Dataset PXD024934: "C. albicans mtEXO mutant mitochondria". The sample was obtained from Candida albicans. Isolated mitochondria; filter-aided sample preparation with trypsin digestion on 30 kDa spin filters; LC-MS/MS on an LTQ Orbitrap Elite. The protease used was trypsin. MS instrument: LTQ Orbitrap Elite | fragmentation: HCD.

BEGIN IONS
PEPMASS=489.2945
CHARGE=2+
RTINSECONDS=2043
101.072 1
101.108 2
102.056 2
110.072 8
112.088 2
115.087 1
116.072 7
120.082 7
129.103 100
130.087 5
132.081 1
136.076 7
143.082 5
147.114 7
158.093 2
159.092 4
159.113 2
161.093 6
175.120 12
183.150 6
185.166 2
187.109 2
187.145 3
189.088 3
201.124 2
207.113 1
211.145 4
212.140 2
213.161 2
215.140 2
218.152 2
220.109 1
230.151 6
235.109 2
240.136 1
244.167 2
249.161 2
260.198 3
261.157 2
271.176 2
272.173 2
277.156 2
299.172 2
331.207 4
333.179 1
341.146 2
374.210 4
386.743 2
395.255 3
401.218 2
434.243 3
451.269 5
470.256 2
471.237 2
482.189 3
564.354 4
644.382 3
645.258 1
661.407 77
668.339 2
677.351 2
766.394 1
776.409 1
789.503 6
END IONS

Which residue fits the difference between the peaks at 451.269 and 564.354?
The interval measures 113.085 and matches leucine or isoleucine (L/I), residue mass 113.084.

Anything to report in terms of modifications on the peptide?
Modifications to report: none.

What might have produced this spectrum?
#1 STKPIYLR - near certain

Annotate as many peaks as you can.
{"immonium K": 101.108, "immonium R-NH3": 112.088, "immonium Y": 136.076, "y1-NH3": 158.093, "a2": 161.093, "y1": 175.120, "b2": 189.088, "y2-NH3": 271.176, "b3-H2O": 299.172, "y5 2+": 331.207, "internal PIY": 374.210, "y6-NH3 2+": 386.743, "y6 2+": 395.255, "y3-NH3": 434.243, "y3": 451.269, "y4": 564.354, "y5-NH3": 644.382, "y5": 661.407, "y6": 789.503}

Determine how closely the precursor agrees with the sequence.
The theoretical value, m/z 489.2926, yields a relative error of +4.0 ppm.

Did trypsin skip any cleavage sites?
None present.

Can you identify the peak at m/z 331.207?
Ion: y5 2+. m/z: 331.207. Corresponds to the last 5 residues (PIYLR), charge 2+.